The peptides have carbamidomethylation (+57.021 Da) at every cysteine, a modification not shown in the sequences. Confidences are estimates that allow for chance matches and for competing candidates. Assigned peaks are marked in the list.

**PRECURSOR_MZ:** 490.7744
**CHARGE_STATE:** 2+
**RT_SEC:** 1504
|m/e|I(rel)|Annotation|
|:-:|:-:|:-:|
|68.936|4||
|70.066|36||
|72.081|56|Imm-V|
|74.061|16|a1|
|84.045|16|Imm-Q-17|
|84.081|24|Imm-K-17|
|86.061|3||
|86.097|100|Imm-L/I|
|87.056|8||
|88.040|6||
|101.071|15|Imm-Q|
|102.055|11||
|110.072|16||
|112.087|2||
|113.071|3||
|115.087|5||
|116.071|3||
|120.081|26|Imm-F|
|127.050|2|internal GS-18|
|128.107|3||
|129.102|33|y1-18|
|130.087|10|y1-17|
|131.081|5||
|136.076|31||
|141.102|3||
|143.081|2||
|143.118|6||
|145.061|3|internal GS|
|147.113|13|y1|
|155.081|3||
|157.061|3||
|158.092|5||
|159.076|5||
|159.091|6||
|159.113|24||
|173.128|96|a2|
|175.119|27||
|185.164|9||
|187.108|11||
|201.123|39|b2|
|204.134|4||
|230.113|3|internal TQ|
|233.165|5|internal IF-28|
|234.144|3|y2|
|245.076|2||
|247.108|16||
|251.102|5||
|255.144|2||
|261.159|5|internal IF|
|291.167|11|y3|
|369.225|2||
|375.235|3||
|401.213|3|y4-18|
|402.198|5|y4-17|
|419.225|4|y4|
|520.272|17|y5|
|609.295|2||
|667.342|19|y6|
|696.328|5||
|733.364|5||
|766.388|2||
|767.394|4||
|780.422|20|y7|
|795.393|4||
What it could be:
1. TVIFTQGSK | confident
Modifications: none
Monoisotopic mass: 979.5338 Da
Precursor mass error: +0.4 ppm
Bond coverage: 7 of 8
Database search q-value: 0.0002
Organism: Phaeodactylum tricornutum
Precursor neutral mass: 979.534 Da
Order taken from the database: T1-V2

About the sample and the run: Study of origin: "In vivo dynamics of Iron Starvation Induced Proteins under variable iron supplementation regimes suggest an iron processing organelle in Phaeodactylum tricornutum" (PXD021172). Species: Phaeodactylum tricornutum. Conditions of this sample: material: cells. Protease used: trypsin. Recorded on Q Exactive Plus.